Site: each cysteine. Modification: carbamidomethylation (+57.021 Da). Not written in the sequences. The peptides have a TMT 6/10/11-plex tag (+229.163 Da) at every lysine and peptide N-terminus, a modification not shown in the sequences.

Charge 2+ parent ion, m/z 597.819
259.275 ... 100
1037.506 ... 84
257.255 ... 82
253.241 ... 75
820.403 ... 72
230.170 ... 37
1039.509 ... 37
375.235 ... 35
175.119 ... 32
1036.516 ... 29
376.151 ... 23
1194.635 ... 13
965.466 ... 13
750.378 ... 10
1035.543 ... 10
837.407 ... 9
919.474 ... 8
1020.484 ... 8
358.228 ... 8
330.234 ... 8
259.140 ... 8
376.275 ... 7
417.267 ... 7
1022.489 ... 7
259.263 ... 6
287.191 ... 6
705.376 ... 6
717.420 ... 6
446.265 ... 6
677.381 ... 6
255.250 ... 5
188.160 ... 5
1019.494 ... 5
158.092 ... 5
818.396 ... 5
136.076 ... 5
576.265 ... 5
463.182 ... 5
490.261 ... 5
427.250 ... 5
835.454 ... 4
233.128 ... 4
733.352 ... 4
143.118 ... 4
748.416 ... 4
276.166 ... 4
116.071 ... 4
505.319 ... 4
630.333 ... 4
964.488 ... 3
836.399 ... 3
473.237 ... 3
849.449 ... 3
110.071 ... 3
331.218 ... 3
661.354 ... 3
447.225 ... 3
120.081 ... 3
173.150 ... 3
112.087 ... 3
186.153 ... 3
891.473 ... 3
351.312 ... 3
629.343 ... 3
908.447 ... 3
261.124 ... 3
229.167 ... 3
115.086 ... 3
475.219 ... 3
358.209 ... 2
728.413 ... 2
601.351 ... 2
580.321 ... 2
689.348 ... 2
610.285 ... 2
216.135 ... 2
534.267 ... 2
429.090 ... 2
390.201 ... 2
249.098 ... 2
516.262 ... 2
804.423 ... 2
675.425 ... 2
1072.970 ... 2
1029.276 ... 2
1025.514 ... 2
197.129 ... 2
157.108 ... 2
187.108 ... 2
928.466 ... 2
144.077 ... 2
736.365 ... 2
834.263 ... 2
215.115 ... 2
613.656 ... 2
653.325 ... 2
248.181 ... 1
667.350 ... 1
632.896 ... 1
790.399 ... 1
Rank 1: GASPYDVTR
Estimated confidence: 99%
Mods: only the fixed ones; Calculated mass: 1193.6243 Da; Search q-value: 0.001; Protein match: Poly [ADP-ribose] polymerase (MGAL_10B032600, A0A8B6CYA7); Organism: Mytilus galloprovincialis; Precursor neutral mass: 1193.623 Da
Peak labels: 175.12 = y1, 276.17 = y2, 375.24 = y3, 490.26 = y4, 653.33 = y5, 750.38 = y6, 837.41 = y7, 908.45 = y8, 287.19 = b1, 358.23 = b2, 705.38 = b5, 820.40 = b6, 919.47 = b7, 157.11 = y1-H2O, 158.09 = y1-NH3, 259.14 = y2-NH3, 358.21 = y3-NH3, 473.24 = y4-NH3, 733.35 = y6-NH3, 427.25 = b3-H2O, 330.23 = a2, 417.27 = a3, 677.38 = a5, 891.47 = a7, 1194.64 = p, 376.15 = internal-PYD, 463.18 = internal-SPYD, 475.22 = internal-PYDV, 576.27 = internal-PYDVT, 112.09 = imm(R-NH3), 136.08 = imm(Y), 230.17 = tag ion

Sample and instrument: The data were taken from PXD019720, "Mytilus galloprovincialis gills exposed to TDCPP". Organism of origin: Mytilus galloprovincialis. Protein cleavage by trypsin. The mass spectrometer used for acquisition was LTQ Orbitrap Elite.